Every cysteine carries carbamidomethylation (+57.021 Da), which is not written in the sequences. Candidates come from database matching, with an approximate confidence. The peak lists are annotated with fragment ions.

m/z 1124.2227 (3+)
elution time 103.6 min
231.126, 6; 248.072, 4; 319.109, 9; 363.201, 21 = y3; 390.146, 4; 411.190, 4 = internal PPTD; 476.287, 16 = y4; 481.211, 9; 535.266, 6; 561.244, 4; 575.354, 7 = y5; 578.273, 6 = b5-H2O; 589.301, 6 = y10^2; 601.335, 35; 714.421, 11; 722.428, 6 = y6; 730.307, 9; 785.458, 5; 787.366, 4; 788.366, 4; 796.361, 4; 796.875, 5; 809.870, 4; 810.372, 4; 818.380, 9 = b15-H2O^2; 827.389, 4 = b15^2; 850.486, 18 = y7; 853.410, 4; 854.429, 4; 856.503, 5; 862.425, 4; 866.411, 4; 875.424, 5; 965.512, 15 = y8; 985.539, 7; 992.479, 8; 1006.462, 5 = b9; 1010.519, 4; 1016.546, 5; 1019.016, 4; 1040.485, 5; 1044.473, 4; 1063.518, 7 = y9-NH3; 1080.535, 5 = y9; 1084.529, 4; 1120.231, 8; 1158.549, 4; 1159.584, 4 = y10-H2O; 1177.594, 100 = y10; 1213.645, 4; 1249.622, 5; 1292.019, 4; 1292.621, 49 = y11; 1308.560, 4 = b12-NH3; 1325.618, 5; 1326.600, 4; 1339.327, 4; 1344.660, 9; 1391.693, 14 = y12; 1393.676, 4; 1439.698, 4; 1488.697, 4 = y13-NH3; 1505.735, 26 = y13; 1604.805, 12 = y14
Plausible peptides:
#1 ATDK(carb)HPPTDFGDLNTLVNVDPDDQFVISTR (0.35)
Measured neutral mass: 3369.646 Da

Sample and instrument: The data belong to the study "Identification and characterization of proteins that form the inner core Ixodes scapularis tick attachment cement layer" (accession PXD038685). Species in the dataset: Ixodes scapularis and Oryctolagus cuniculus. Sample conditions: extract: urea protein extract, trypsin digest. Protein digestion was performed with trypsin. Spectra were acquired on Q Exactive HF.